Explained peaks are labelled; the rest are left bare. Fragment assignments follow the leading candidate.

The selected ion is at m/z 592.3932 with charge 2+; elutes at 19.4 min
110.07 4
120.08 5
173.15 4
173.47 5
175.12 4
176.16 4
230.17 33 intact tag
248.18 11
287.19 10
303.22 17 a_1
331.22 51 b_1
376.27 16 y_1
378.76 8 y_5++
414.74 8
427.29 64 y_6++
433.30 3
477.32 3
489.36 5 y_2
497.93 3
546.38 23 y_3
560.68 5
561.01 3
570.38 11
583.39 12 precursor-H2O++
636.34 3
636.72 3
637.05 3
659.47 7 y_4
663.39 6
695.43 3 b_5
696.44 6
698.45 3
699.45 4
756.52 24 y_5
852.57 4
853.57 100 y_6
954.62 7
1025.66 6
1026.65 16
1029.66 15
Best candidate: [+229.1629]-TPPIGLK[+229.1629] (0.99)
Calculated mass: 1182.7742 Da | Precursor error: -2.0 ppm | Bonds covered: 6 of 6 | Species: Chaetomium thermophilum | Observed mass: 1182.772 Da

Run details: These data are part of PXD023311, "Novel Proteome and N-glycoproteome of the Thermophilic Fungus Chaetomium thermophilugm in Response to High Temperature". The sample derives from Thermochaetoides thermophila. Experimental condition: strain: CGMCC 3.17990; material: mycelium; medium: CCM medium; time: 3 days growth; temperature: 30, 50 and 55 °C mixed in one TMT set; fraction: 5. Protease: trypsin. Mass spectrometer: Q Exactive Plus. Fragmentation method: HCD.